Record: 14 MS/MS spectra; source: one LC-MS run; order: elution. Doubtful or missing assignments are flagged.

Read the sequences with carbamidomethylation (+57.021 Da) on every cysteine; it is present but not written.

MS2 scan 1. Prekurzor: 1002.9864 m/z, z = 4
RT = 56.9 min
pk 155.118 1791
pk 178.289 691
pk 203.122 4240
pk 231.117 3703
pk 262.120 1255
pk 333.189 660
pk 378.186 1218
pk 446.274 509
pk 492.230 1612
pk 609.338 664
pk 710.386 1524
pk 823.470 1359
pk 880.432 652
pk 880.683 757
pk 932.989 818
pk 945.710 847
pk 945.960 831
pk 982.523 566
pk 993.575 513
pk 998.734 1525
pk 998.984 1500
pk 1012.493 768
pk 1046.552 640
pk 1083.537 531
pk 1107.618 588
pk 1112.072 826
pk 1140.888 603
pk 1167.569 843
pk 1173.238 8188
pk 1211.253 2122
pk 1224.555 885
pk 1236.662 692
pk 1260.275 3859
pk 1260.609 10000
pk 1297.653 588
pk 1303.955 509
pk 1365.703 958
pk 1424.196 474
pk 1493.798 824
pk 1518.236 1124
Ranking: {"VMFNPGDTITSHDGWQMQVEE[+14.0157]VKEENGLLTYIGTR": "45%", "VMFNPGDTITSHDGWQMQVE[+14.0157]EVKEENGLLTYIGTR": "45%"}
The doubt is over which residue is modified.
Fragment annotation (first sequence): a2 at 203.122; b2 at 231.117; int(FN) at 262.120; y3 at 333.189; b3 at 378.186; y4 at 446.274; b4 at 492.230; y5 at 609.338; y6 at 710.386; y7 at 823.470; y16++ at 932.989; y17++ at 982.523; y9 at 993.575; parent-NH3++++ at 998.734; parent-NH3++++ isotope at 998.984; y18++ at 1046.552; y28+++ at 1083.537; y10 at 1107.618; y19++ at 1112.072; y30+++ at 1140.888; y31+++ at 1173.238; y32+++ at 1211.253; y11 at 1236.662; y33+++ at 1260.275; y33+++ isotope at 1260.609; y22++ at 1297.653; y34+++ at 1303.955; y12 at 1365.703; y13 at 1493.798

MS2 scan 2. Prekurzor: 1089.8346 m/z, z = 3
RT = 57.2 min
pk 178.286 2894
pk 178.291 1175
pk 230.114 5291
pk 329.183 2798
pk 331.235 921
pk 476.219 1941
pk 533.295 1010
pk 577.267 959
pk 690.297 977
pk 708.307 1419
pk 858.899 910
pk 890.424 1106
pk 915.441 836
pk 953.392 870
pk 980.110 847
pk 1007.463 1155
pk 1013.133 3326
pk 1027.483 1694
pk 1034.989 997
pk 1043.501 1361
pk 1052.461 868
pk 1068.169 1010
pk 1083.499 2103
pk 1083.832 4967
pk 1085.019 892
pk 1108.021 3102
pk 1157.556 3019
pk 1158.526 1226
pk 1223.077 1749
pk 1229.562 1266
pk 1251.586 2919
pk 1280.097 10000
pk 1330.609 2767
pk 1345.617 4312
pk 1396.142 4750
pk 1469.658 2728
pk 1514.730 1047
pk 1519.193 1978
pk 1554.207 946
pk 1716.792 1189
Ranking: {"TQVM[+15.9949]TMGGMVEQQLSDAITAMHNQDSDLAK at M+1": "99%"}
Fragment annotation: b2 at 230.114; b3 at 329.183; y3 at 331.235; b4 at 476.219; y5 at 533.295; b5 at 577.267; b6-H2O at 690.297; b6 at 708.307; y16++ at 858.899; y8 at 890.424; y17++ at 915.441; b9 at 953.392; y27+++ at 980.110; y28+++ at 1013.133; y9 at 1027.483; y19-NH3++ at 1034.989; y19++ at 1043.501; b10 at 1052.461; parent-CH4SO+++ at 1068.169; parent-H2O+++ at 1083.499; parent-NH3+++ at 1083.832; y20++ at 1108.021; y21++ at 1157.556; y10 at 1158.526; y22++ at 1223.077; y11 at 1229.562; y23++ at 1251.586; y24++ at 1280.097; y12 at 1330.609; y25++ at 1345.617; y26++ at 1396.142; y27++ at 1469.658; y14 at 1514.730; y28++ at 1519.193; y16 at 1716.792

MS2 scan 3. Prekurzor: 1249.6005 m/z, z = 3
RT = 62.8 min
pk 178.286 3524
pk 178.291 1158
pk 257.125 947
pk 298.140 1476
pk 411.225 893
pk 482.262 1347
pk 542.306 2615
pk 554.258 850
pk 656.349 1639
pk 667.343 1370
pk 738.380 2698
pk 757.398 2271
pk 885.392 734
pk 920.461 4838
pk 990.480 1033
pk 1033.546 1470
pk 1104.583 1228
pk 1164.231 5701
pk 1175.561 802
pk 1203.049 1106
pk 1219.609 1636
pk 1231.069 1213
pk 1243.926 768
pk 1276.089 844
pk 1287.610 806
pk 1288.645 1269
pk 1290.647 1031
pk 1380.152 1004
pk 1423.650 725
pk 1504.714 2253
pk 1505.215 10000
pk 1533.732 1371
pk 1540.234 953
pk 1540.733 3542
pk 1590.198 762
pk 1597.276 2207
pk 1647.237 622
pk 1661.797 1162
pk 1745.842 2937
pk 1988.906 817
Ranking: {"AGQPAELAPVYVYLASQ[+0.9840]ESSYVTAEVHGVCGGEHLG": "25%"}
Fragment annotation: b3 at 257.125; int(PAE) at 298.140; int(PAEL) at 411.225; int(PAELA) at 482.262; b6 at 554.258; b7 at 667.343; b8 at 738.380; y9 at 885.392; y33+++ at 1164.231; parent-NH3+++ at 1243.926; y24++ at 1276.089; y28++ at 1505.215; y29++ at 1540.733; y30++ at 1597.276; y31++ at 1661.797; y33++ at 1745.842

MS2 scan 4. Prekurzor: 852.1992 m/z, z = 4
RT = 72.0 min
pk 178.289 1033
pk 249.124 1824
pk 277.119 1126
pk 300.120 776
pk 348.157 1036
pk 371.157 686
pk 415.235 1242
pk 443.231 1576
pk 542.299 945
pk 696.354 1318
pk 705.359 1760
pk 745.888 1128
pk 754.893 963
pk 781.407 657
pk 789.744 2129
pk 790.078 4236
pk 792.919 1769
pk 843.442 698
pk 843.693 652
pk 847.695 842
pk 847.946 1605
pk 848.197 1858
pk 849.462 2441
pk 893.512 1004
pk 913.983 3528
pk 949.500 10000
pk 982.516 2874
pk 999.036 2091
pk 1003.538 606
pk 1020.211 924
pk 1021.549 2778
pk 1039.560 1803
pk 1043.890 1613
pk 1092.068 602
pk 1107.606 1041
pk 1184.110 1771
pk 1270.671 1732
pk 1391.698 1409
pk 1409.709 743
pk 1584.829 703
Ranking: no confident match

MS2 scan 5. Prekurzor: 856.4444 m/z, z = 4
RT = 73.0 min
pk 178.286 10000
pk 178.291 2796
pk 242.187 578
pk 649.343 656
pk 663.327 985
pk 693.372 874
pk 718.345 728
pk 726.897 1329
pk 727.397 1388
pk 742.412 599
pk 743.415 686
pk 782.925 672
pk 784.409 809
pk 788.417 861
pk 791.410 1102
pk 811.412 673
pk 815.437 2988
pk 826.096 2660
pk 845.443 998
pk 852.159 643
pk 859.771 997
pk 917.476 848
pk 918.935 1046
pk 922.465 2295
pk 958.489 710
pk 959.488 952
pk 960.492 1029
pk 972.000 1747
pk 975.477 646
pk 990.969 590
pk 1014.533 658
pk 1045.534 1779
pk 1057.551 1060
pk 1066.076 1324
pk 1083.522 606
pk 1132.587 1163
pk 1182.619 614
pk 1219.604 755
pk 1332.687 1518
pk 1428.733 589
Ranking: {"TAVSEPLFPNYLFVEFDPEVIHTTTINATR at M+1": "90%"}
Fragment annotation: y13++ at 726.897; y13++ isotope at 727.397; y14++ at 784.409; b8 at 845.443; y22+++ at 859.771; y16++ at 922.465; y17++ at 972.000; y9 at 1014.533; y18++ at 1045.534; b11 at 1219.604; b12 at 1332.687

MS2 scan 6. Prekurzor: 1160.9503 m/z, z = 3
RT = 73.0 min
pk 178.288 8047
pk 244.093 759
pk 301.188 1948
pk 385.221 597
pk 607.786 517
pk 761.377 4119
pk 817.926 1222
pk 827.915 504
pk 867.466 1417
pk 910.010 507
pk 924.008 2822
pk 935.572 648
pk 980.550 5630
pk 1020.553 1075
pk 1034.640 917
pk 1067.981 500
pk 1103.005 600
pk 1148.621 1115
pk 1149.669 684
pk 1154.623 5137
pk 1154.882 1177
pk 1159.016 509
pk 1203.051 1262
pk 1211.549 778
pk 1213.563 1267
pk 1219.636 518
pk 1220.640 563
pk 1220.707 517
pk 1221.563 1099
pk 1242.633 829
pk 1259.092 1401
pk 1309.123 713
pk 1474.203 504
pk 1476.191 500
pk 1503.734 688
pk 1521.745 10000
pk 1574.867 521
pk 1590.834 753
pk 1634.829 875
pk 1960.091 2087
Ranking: {"DLRPALK[+27.9949]IVDAQGNDVLIPGTDMPAQYFLPGK": "35%"}
Fragment annotation: y3 at 301.188; b3 at 385.221; y14++ at 761.377; b15++ at 817.926; b16++ at 867.466; b17++ at 924.008; b8 at 935.572; b18++ at 980.550; y9 at 1020.553; b9 at 1034.640; b10 at 1149.669; b11 at 1220.707; y14-H2O at 1503.734; y14 at 1521.745; b29++ at 1590.834; b18 at 1960.091

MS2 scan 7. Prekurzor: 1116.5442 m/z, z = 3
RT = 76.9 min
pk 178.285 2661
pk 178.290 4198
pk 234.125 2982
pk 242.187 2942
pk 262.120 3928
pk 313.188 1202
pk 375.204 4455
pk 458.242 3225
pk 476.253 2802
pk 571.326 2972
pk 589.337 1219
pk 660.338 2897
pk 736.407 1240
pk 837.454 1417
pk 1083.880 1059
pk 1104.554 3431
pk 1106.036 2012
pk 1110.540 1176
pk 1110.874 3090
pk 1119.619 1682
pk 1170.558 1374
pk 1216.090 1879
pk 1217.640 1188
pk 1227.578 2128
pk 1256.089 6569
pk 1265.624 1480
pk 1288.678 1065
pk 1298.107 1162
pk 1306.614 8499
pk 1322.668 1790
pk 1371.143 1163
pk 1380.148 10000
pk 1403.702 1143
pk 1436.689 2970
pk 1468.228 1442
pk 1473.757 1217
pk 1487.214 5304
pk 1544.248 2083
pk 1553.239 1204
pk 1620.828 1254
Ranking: {"NFITLFTGNETSDTWFNAAIAMNKPWSE[+14.0157]K": "80%"}
Fragment annotation: a2 at 234.125; b2 at 262.120; b3 at 375.204; b4-H2O at 458.242; b4 at 476.253; b5-H2O at 571.326; b5 at 589.337; y5 at 660.338; b6 at 736.407; b7 at 837.454; y9 at 1104.554; y19++ at 1106.036; parent-H2O+++ at 1110.540; parent-NH3+++ at 1110.874; y20++ at 1170.558; y10 at 1217.640; y21++ at 1227.578; y22++ at 1256.089; y11 at 1288.678; y23-NH3++ at 1298.107; y23++ at 1306.614; y24-H2O++ at 1371.143; y24++ at 1380.148; y25++ at 1436.689; y13 at 1473.757; y26++ at 1487.214; y14 at 1620.828

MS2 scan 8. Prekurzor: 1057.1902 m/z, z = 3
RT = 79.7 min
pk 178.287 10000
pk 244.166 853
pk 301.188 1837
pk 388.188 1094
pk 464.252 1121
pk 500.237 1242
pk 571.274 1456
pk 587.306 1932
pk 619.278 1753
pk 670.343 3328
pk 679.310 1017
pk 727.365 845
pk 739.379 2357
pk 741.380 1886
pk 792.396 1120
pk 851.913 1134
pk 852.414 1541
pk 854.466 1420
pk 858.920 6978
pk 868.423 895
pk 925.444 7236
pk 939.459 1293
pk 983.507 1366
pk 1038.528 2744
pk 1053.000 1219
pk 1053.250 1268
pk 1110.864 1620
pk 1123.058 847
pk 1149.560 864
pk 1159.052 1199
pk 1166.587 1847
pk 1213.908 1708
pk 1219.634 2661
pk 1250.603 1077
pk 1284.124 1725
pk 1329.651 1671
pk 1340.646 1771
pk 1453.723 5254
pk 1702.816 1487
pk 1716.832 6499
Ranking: {"AEADLAVALEENNIPFE[+14.0157]YQLGEGAFYGPK": "85%"}
Fragment annotation: y2 at 244.166; y3 at 301.188; int(PFE[+14.0157]) at 388.188; y4 at 464.252; b5 at 500.237; b6 at 571.274; b7 at 670.343; int(PFE[+14.0157]YQ) at 679.310; y7 at 739.379; b8 at 741.380; int(PFE[+14.0157]YQL) at 792.396; b9 at 854.466; y15++ at 858.920; y8 at 868.423; y9 at 925.444; b10 at 983.507; y10 at 1038.528; y11-NH3 at 1149.560; y11 at 1166.587; y22++ at 1250.603; y12 at 1329.651; b13 at 1340.646; b14 at 1453.723; y15 at 1716.832

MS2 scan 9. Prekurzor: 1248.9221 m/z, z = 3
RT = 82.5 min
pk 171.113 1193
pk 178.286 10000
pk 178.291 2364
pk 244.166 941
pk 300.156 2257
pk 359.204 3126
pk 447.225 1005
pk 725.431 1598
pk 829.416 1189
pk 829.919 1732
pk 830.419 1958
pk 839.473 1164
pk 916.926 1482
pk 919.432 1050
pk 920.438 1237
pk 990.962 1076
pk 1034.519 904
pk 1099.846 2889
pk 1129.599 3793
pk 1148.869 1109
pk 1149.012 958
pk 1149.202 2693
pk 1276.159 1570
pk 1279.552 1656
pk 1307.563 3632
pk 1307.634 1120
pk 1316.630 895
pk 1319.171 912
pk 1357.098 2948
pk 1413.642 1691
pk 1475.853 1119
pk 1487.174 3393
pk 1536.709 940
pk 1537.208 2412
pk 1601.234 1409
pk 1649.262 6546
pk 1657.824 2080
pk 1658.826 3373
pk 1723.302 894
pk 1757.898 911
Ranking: {"GLEFPQVFIVGMEEGMFPSQMSLDEGGRLEEER at M+1": "90%"}
Fragment annotation: b2 at 171.113; b3 at 300.156; b4 at 447.225; y16++ at 916.926; y30+++ at 1148.869; y20++ at 1149.012; y30+++ isotope at 1149.202; y23++ at 1307.563; y24++ at 1357.098; y25++ at 1413.642; y26++ at 1487.174; y27++ at 1536.709; y27++ isotope at 1537.208; y29++ at 1649.262

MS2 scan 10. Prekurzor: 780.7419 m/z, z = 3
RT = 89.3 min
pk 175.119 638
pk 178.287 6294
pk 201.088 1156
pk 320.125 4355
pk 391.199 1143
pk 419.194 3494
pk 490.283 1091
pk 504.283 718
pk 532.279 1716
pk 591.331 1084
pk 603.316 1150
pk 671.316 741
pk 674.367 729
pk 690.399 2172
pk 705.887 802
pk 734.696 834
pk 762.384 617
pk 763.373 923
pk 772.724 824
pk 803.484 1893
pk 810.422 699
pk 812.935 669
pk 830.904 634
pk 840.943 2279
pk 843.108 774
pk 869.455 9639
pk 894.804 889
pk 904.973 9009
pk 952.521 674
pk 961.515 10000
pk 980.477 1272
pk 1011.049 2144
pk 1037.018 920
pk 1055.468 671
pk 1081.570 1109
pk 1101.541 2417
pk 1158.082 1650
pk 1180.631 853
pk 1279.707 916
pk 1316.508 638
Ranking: {"DGFVIAGGGGMVVVEE[+14.0157]LEHALAR": "20%", "DGFVIAGGGGMVVVEELE[+14.0157]HALAR": "20%"}
The doubt is over which residue is modified.
Fragment annotation (first sequence): y1 at 175.119; b3 at 320.125; a4 at 391.199; b4 at 419.194; a5 at 504.283; b5 at 532.279; b6 at 603.316; y20+++ at 674.367; y16++ at 840.943; y17++ at 869.455; y18++ at 904.973; y8 at 952.521; y19++ at 961.515; y20++ at 1011.049; y9 at 1081.570; y10 at 1180.631; y11 at 1279.707

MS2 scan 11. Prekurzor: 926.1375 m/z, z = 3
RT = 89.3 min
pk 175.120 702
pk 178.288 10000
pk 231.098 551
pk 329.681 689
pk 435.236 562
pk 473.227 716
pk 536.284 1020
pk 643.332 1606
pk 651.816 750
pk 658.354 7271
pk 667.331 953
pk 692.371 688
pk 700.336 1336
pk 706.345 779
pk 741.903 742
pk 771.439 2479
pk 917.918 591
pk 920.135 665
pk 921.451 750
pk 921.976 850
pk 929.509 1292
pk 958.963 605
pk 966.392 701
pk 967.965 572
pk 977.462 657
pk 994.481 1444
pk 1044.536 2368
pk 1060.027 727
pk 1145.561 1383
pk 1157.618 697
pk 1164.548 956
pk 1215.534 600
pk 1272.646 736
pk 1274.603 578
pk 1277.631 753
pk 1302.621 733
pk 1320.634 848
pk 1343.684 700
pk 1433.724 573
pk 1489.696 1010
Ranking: {"TELEGIFNDSTLLADLDSALPE[+14.0157]GSVR": "35%"}
Fragment annotation: y1 at 175.120; b2 at 231.098; y6++ at 329.681; b4 at 473.227; b6 at 643.332; y6 at 658.354; y7 at 771.439; parent-H2O+++ at 920.135; y9 at 929.509; y10 at 1044.536; y11 at 1157.618; y12 at 1272.646; b12-H2O at 1302.621; b12 at 1320.634; y13 at 1343.684; b13 at 1433.724

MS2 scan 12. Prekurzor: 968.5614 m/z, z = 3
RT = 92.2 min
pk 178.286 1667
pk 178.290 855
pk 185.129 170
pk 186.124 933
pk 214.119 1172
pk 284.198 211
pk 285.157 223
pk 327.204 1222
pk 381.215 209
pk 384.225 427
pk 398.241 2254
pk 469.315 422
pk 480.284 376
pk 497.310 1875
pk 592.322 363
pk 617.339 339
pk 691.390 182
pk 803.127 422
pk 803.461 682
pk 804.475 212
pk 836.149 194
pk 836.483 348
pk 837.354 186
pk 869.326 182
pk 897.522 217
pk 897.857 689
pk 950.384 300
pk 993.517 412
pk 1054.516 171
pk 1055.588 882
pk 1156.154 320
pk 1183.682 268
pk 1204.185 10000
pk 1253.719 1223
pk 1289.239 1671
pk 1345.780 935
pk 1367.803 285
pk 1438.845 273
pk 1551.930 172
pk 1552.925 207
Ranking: unknown

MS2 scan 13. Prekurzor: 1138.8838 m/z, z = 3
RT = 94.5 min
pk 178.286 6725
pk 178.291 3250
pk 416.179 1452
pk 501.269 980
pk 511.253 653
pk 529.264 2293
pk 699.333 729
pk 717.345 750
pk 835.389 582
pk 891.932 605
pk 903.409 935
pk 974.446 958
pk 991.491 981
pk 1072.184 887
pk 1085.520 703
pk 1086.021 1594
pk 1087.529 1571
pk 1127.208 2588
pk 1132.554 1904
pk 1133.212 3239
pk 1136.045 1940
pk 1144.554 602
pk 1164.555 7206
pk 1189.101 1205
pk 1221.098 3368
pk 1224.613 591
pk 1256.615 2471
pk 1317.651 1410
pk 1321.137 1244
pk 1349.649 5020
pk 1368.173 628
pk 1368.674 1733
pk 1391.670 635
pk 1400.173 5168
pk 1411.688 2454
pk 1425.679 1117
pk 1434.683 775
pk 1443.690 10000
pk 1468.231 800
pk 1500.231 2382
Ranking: {"AESGALSTGEAIGTGMSILVM[+15.9949]VVQSW[+31.9898]EDESRR": "30%"}
Fragment annotation: b5 at 416.179; a6 at 501.269; b6-H2O at 511.253; b6 at 529.264; b8-H2O at 699.333; b8 at 717.345; b10 at 903.409; b11 at 974.446; y16++ at 991.491; y30+++ at 1072.184; y18++ at 1085.520; y18++ isotope at 1086.021; b12 at 1087.529; y20-CH4SO++ at 1132.554; parent-NH3+++ at 1133.212; y19++ at 1136.045; b13 at 1144.554; y20++ at 1164.555; y21-CH4SO++ at 1189.101; y21++ at 1221.098; y22-CH4SO++ at 1224.613; y22++ at 1256.615; y24-CH4SO++ at 1317.651; y23++ at 1321.137; y24++ at 1349.649; y25-CH4SO++ at 1368.173; y25-CH4SO++ isotope at 1368.674; y25-NH3++ at 1391.670; y25++ at 1400.173; y26-CH4SO++ at 1411.688; y26-H2O++ at 1434.683; y26++ at 1443.690; y27-CH4SO++ at 1468.231; y27++ at 1500.231

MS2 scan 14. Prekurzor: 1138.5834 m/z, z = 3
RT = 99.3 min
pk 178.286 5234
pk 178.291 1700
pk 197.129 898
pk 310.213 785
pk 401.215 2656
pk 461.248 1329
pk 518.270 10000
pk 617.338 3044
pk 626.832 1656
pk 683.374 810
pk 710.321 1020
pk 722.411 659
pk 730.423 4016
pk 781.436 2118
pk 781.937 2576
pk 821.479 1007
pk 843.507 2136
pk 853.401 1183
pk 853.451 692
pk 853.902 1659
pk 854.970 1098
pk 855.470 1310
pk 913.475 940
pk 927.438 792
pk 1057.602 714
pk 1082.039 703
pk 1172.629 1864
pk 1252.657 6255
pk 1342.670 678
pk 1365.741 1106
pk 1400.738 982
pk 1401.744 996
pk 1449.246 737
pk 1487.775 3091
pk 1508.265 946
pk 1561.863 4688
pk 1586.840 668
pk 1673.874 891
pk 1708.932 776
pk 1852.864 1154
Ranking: {"SLFQSM[+15.9949]PDAWGIDQLFPVLPLEGLDQVPER": "60%"}
Fragment annotation: int(PVL) at 310.213; y3 at 401.215; y11++ at 626.832; y12++ at 683.374; b6 at 710.321; y14++ at 781.436; y14++ isotope at 781.937; y15++ at 854.970; y15++ isotope at 855.470; y8 at 913.475; y11 at 1252.657; y12 at 1365.741; y14 at 1561.863; y15 at 1708.932; b16 at 1852.864

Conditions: The sample comes from Escherichia coli. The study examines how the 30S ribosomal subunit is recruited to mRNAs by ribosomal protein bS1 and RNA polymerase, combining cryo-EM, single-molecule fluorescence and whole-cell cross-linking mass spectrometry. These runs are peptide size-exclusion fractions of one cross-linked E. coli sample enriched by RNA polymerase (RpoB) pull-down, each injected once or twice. Sample conditions: fraction: peptide SEC fraction 6. The protease here was trypsin. Data were collected with HCD fragmentation on Orbitrap Fusion Lumos.